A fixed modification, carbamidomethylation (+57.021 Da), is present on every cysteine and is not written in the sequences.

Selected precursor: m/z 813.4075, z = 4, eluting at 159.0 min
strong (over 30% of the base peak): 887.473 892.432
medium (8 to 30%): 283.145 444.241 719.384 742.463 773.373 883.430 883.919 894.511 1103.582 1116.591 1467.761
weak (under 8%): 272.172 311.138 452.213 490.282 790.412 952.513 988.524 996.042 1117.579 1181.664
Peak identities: 272.172 -> y2+, 283.145 -> a2+, 311.138 -> b2+, 444.241 -> y8++, 452.213 -> internal-PPEQ, 490.282 -> y4+, 719.384 -> y6+, 790.412 -> y7+, 883.430 -> y16-H2O++, 883.919 -> y16-NH3++, 887.473 -> y8+, 892.432 -> y16++, 894.511 -> b8+, 988.524 -> y9+, 1103.582 -> b10-NH3+, 1116.591 -> y10+, 1467.761 -> b13+
Candidate peptides: {"FYTAVLKAPESPYPPEQSEQTPATQFAPR": "90%"}
Modifications: none
Elemental formula: C149H220N36O46
Mass error: +0.8 ppm
Intensity explained: 87%
Backbone bonds with an ion: 10 of 28
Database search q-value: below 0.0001
Protein match: Dehydrogenase subunit (PP_1661, Q88MB3)
Location: 57-85
Taxon: Pseudomonas putida
Order not shown by the fragments: F1-Y2, T3-A8, P9-Y13, P14-E19, T24-Q25, F26-A27, P28-R29

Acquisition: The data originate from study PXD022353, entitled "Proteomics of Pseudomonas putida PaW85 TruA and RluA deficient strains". Sample origin: Pseudomonas putida KT2440. Sample details: strain: PaW85 (KT2440 isogenic); material: whole cells; genotype: rluA deletion; medium: M9 glucose + casamino acids; time: mid-log phase. The digesting enzyme was trypsin. These spectra were measured on LTQ Orbitrap XL.